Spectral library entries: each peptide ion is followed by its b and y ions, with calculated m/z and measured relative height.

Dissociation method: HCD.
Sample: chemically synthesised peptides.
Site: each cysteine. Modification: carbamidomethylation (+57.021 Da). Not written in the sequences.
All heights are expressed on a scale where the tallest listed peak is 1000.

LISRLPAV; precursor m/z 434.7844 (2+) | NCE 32
<pre>
118.086	50 y1
227.175	50 b2
286.176	100 y3
292.200	10 b5²⁺
399.260	20 y4
470.309	100 b4
583.393	90 b5
642.393	1000 y6
751.482	100 b7
755.477	230 y7
</pre>

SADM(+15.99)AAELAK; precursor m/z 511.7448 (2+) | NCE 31
<pre>
147.113	250 y1
159.076	770 b2
218.150	310 y2
274.103	450 b3
331.234	250 y3
375.197	170 y7²⁺
421.139	150 b4
432.710	410 y8²⁺
460.277	220 y4
468.229	140 y9²⁺
492.176	60 b5
531.314	670 y5
563.213	30 b6
602.351	1000 y6
749.386	360 y7
864.413	890 y8
935.450	40 y9
</pre>

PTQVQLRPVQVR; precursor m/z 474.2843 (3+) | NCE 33
<pre>
175.119	100 y1
199.108	60 b2
327.166	20 b3
402.246	20 y3
434.280	30 y7²⁺
498.309	80 y8²⁺
547.843	190 y9²⁺
598.367	60 y5
611.873	580 y10²⁺
662.396	1000 y11²⁺
667.377	90 b6
</pre>

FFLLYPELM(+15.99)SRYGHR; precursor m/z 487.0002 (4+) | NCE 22
<pre>
175.119	20 y1
295.144	80 b2
345.843	30 y8³⁺
388.202	10 y6²⁺
408.228	260 b3
421.208	850 y10³⁺
461.719	70 y7²⁺
475.563	80 y11³⁺
518.261	220 y8²⁺
521.312	210 b4
550.952	30 y13³⁺
582.783	190 y9²⁺
631.309	1000 y10²⁺
684.376	90 b5
712.841	100 y11²⁺
769.383	30 y12²⁺
910.471	10 b7
</pre>